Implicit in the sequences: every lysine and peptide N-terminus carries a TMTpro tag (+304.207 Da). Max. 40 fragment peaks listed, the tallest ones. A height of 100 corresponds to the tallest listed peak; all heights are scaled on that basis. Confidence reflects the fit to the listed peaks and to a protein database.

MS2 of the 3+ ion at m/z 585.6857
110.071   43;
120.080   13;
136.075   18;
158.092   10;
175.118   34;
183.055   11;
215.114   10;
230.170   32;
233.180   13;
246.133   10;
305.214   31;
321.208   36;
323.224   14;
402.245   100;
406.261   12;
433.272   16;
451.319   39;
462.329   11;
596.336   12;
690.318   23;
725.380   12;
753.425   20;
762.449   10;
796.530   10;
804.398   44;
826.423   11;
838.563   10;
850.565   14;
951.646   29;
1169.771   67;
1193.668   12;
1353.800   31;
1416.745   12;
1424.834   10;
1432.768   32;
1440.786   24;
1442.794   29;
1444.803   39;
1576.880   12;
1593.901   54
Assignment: TKLPW(kyn)DAVGR, good, 85% / something else, speculative, 15%
Modifications: oxidation to kynurenine on W5
Chemical formula: C67[13C]14H133N17[15N]4O21
Calculated mass: 1754.0336 Da
Mass error: +1.0 ppm
Share of listed intensity explained: 37%
Backbone bonds with an ion: 7 of 9
Order not fixed by the main ion series: P4-D6
Fragment ions:
110.071   43 = unassigned;
120.080   13 = unassigned;
136.075   18 = unassigned;
158.092   10 = y1-NH3;
175.118   34 = y1;
183.055   11 = unassigned;
215.114   10 = y2-NH3;
230.170   32 = unassigned;
233.180   13 = unassigned;
246.133   10 = unassigned;
305.214   31 = cleaved tag;
321.208   36 = unassigned;
323.224   14 = unassigned;
402.245   100 = y4;
406.261   12 = b1;
433.272   16 = unassigned;
451.319   39 = unassigned;
462.329   11 = unassigned;
596.336   12 = unassigned;
690.318   23 = y6-NH3;
725.380   12 = unassigned;
753.425   20 = unassigned;
762.449   10 = b8²⁺;
796.530   10 = unassigned;
804.398   44 = y7;
826.423   11 = unassigned;
838.563   10 = b2;
850.565   14 = unassigned;
951.646   29 = b3;
1169.771   67 = unassigned;
1193.668   12 = unassigned;
1353.800   31 = b6;
1416.745   12 = unassigned;
1424.834   10 = b7;
1432.768   32 = unassigned;
1440.786   24 = unassigned;
1442.794   29 = unassigned;
1444.803   39 = unassigned;
1576.880   12 = unassigned;
1593.901   54 = unassigned

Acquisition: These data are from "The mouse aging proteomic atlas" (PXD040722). Taxon: Mus musculus. Conditions of this sample: strain: C57BL/6J; genotype: wild type; mixed in run: ages 6, 15, 24 and 30 months. For digestion, trypsin was used. Instrument for these spectra: Orbitrap Fusion Lumos.